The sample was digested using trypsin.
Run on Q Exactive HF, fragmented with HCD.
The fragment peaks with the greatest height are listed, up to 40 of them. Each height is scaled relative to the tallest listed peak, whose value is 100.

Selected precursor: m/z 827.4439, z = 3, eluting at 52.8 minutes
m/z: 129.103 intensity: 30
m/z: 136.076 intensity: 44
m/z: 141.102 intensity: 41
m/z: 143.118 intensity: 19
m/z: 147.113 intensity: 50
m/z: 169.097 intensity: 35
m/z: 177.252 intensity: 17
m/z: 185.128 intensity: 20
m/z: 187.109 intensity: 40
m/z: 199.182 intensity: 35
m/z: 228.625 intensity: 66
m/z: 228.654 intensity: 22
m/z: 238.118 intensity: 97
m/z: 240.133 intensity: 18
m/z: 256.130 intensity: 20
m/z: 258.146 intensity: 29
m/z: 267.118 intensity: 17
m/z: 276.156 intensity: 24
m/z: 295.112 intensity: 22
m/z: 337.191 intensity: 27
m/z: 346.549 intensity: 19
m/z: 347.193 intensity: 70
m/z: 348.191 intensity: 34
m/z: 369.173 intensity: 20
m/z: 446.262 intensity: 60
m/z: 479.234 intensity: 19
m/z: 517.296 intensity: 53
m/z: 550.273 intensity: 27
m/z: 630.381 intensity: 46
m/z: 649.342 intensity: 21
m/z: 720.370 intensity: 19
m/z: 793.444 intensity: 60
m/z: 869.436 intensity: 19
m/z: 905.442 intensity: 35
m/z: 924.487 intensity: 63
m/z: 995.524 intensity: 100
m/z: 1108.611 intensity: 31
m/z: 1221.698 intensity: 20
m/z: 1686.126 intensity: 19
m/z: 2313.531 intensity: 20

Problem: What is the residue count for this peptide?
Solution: Length: 24 residues.

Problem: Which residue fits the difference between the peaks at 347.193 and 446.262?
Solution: Gap 99.069: valine (V), residue mass 99.068.

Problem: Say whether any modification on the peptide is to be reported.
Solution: None.

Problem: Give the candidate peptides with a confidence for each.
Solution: VSTSMTINAPASVLLAMYIAVAEK
Est. probability: 99%
Runners-up: none

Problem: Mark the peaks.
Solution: 147.113 is y1, 276.156 is y2, 347.193 is y3, 446.262 is y4, 517.296 is y5, 630.381 is y6, 793.444 is y7, 924.487 is y8, 995.524 is y9, 1108.611 is y10, 1221.698 is y11, 187.109 is b2, 720.370 is b7, 905.442 is b9, 129.103 is y1-H2O, 258.146 is y2-H2O, 169.097 is b2-H2O, 185.128 is int. LA, 238.118 is int. PAS-H2O, 240.133 is int. APA, 256.130 is int. PAS, 267.118 is int. MY-CO, 295.112 is int. MY, 348.191 is int. YIA, 479.234 is int. LAMY, 136.076 is Y immonium

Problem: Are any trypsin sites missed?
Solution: No.

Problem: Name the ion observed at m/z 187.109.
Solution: m/z: 187.109 | Ion: b2 | Description: the first 2 residues (VS), charge 1+

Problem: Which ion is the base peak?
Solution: The peak at m/z 995.524 belongs to y9, i.e. the last 9 residues (AMYIAVAEK), charge 1+.